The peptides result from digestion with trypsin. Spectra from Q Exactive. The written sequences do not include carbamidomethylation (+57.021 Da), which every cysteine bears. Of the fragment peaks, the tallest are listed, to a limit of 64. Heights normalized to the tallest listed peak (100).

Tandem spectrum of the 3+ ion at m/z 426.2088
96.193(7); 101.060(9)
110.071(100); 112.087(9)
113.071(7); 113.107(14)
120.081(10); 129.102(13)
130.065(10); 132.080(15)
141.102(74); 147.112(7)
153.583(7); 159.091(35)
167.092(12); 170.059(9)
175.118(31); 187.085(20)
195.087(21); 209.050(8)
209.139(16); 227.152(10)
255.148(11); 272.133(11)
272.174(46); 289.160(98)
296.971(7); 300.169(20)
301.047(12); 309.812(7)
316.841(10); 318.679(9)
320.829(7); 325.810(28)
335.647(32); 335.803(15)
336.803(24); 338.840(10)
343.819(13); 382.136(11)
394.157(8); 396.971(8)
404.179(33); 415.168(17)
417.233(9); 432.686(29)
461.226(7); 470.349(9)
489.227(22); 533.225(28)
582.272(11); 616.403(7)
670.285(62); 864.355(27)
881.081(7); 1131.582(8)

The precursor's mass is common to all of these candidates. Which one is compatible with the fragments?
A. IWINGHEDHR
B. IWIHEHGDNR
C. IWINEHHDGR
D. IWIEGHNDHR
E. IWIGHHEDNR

E, peptide IWIGHHEDNR. Matches (b and y ions) = 6 for A, 7 for B, 6 for C, 6 for D and 11 for E.

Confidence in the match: 99%
Assignments: imm H at 110.071; imm R-NH3 at 112.087; imm W at 159.091; int GH-CO at 167.092; y1 at 175.118; int GH at 195.087; y2-NH3 at 272.133; a2 at 272.174; y2 at 289.160; b2 at 300.169; y5^2 at 335.647; int HED at 382.136; y6^2 at 404.179; y7^2 at 432.686; y8^2 at 489.227; y4 at 533.225; y9^2 at 582.272; y5 at 670.285; y7 at 864.355